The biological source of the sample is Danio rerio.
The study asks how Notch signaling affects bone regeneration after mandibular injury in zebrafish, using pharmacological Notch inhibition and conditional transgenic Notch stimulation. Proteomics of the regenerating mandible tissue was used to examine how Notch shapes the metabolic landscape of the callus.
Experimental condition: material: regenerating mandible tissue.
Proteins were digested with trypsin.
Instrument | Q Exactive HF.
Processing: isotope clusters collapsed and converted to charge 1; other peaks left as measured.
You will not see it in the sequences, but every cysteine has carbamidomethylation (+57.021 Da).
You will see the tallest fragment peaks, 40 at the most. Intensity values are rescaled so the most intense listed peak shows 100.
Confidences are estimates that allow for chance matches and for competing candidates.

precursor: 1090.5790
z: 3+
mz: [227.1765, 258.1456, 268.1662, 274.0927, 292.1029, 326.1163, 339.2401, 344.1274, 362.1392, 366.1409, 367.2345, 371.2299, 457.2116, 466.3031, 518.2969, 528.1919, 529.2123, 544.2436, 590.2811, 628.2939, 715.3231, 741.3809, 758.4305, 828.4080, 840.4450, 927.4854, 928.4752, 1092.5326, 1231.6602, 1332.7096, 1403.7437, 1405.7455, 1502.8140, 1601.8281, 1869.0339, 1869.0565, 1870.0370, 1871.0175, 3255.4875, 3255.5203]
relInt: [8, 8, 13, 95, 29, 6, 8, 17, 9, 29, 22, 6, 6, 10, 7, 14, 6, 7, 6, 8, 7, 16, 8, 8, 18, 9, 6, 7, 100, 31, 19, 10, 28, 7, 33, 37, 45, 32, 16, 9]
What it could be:
1. EMTISPDSTQVLVPGLVVATPYNVHVYALR, probability 0.60
Peak assignments: 1231.6602: y10 | 1870.0370: y17+i | 1869.0339: y17 | 1332.7096: y11 | 1502.8140: y13 | 367.2345: int LVPG | 1403.7437: y12 | 344.1274: b3-H2O | 268.1662: int PGL | 466.3031: int PGLVV | 362.1392: b3 | 758.4305: y6 | 628.2939: int PDSTQV | 544.2436: b5-H2O | 457.2116: b4-H2O | 371.2299: int VVAT